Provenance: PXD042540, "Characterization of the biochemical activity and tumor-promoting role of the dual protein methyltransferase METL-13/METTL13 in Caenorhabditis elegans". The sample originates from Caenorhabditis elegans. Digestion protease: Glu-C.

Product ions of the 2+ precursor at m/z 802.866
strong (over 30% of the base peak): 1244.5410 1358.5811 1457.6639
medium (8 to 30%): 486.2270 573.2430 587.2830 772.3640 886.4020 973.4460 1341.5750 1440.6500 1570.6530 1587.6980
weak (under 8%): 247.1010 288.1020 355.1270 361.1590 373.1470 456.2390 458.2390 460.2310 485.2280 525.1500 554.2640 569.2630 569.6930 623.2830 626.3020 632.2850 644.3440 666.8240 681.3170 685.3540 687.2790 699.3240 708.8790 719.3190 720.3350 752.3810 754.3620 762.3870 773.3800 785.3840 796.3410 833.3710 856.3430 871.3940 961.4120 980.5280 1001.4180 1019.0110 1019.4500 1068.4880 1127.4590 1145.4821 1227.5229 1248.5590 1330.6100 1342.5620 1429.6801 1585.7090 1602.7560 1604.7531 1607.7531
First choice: (+26)-MSQLTGQNSGDVNVE, 0.75
Assigned peaks:
* 1457.6639 = b14
* 1358.5811 = b13
* 1244.5410 = b12
* 587.2830 = b5
* 772.3640 = b7
* 1440.6500 = b14-NH3
* 973.4460 = b9
* 1341.5750 = b13-NH3
* 486.2270 = b4
* 886.4020 = b8
* 1145.4821 = b11
* 833.3710 = y8
* 1429.6801 = y14-H2O
* 569.2630 = b5-H2O
* 373.1470 = b3
* 1227.5229 = b12-NH3
* 754.3620 = b7-H2O
* 460.2310 = y4
* 1001.4180 = y10-NH3
* 626.3020 = b6-H2O
* 961.4120 = y9
* 1127.4590 = b11-H2O
* 719.3190 = y7
* 632.2850 = y6
* 458.2390 = a4